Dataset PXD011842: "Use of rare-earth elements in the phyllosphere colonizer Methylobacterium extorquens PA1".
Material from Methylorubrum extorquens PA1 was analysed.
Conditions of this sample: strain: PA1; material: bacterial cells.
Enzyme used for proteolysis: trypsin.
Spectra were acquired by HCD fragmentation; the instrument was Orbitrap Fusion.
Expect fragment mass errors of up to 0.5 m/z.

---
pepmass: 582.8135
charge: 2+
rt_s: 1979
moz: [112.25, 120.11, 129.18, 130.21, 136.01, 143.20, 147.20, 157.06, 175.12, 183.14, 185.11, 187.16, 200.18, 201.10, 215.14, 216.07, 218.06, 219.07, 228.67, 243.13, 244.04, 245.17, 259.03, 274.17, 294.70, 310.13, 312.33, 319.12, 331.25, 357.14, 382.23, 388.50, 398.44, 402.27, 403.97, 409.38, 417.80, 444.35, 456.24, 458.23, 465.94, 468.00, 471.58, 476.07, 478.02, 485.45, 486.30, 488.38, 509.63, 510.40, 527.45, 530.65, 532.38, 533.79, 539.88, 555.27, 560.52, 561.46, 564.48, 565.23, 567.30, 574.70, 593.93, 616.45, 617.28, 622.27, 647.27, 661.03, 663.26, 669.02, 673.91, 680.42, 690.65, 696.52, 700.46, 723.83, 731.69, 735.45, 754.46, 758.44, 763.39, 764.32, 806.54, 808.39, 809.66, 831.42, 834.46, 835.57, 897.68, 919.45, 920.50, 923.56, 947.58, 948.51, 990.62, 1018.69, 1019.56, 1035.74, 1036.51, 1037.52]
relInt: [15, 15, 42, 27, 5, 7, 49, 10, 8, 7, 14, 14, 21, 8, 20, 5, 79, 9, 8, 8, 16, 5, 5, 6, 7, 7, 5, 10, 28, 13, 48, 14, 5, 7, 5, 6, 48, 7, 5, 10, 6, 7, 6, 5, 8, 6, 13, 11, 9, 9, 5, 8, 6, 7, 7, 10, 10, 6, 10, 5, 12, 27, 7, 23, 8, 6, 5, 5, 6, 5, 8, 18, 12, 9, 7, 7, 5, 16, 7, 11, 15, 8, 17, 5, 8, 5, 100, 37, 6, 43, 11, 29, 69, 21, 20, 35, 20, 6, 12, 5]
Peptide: RAEQMFAIAK, high, 99%
Modifications: none
Elemental formula: C51H85N15O14S
Bond coverage: 7 of 9
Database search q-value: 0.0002
Identified fragments:
F immonium: 120.11
a1: 129.18
y1: 147.20
a2 or y2-H2O: 200.18
y2: 218.06
y3: 331.25
b3: 357.14
b6 2+: 382.23
y4: 402.27
b7 2+: 417.80
b4: 485.45
y5-NH3: 532.38
b5: 616.45
b5 isotope: 617.28
y6: 680.42
a6: 735.45
b6: 763.39
b6 isotope: 764.32
b7: 834.46
b7 isotope: 835.57
b8: 947.58
b8 isotope: 948.51
y9-H2O or a9: 990.62
b9: 1018.69
b9 isotope: 1019.56